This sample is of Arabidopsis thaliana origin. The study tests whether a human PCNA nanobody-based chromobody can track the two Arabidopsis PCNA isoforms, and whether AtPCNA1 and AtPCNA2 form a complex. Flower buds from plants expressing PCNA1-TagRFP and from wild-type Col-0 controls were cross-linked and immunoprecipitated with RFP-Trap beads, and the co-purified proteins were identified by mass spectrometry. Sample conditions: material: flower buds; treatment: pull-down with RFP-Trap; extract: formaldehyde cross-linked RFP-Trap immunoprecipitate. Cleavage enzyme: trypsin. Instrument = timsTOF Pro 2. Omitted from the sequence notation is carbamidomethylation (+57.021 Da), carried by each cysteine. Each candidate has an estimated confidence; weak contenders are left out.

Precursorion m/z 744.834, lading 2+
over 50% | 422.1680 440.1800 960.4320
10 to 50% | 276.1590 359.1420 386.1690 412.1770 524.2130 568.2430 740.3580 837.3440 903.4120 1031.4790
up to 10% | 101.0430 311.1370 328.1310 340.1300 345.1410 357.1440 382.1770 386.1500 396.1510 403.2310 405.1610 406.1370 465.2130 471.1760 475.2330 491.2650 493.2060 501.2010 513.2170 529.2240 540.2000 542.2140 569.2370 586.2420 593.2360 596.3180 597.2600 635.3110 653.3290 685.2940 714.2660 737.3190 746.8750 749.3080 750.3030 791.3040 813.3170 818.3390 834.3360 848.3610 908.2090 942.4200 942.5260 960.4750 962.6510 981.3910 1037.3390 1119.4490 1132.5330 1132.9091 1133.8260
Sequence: [-17.0265]-QSGTTAGYSYSAANK, 99%
Modifications: cyclisation to pyroglutamate on the N-terminus; Chemical formula: C63H93N17O25; Bond coverage: 7 of 14; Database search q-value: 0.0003; Protein's organism: Arabidopsis thaliana; Precursor neutral mass: 1487.653 Da; Stretches of unproven order: Q1-T4, Y10-S11, A12-K15
Fragment ions: b4 (357.1440), y4 (403.2310), b5-H2O (440.1800), int YSYS (501.2010), b6 (529.2240), b7-H2O (568.2430), b7 (586.2420), y6-H2O (635.3110), y6 (653.3290), y7 (740.3580), b8 (749.3080), b9-H2O (818.3390), y8 (903.4120), y9-H2O (942.4200), y9 (960.4320), b10-H2O (981.3910), y10 (1031.4790), y11 (1132.5330)